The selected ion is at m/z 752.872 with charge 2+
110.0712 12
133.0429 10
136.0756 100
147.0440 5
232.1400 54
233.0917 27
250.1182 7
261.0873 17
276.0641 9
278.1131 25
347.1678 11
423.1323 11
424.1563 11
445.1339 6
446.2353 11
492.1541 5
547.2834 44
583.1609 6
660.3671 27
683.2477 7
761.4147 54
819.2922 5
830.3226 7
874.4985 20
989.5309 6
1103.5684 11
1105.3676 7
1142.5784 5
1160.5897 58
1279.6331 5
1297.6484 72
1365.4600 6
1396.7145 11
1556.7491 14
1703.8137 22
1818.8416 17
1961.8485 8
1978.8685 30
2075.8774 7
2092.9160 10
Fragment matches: y5+ at 547.2834 | y6+ +I at 660.3671
Proposed peptides:
- VPESM(ox)DLGIPAMTK (60%)
Observed mass: 1503.729 Da

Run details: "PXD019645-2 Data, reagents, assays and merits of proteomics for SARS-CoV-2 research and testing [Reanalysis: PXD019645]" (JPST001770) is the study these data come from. Digestion was done with trypsin. Instrument of acquisition: Orbitrap Fusion Lumos.